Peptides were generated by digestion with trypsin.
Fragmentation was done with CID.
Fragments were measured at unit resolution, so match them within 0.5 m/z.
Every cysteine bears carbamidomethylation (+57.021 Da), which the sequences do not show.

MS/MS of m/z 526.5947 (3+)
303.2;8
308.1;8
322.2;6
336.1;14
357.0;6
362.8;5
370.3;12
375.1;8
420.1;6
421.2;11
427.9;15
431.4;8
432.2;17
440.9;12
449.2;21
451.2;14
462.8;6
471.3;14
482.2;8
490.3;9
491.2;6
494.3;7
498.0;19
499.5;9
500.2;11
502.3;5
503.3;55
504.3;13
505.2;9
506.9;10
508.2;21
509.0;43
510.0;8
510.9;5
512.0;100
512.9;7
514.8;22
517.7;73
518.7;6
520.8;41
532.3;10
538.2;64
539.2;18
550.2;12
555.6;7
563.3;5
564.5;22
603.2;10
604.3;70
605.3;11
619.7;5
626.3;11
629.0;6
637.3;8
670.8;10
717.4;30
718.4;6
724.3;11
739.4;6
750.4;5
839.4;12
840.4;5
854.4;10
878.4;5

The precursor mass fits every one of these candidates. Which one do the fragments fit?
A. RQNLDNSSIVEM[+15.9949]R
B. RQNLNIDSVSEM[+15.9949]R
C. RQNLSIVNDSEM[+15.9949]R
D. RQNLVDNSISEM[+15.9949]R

B (RQNLNIDSVSEM[+15.9949]R).

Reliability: 99%
Peak assignments: 322.2 is y2 | 362.8 is y6 2+ | 370.3 is b6 2+ | 420.1 is y7 2+ | 427.9 is b7 2+ | 451.2 is y3 | 471.3 is b8 2+ | 494.3 is b4-H2O | 512.0 is b9-H2O 2+ | 538.2 is y4 | 539.2 is y4 iso1 | 564.5 is b10 2+ | 626.3 is b5 | 629.0 is b11 2+ | 637.3 is y5 | 724.3 is y6 | 739.4 is b6 | 839.4 is y7 | 840.4 is y7 iso1 | 854.4 is b7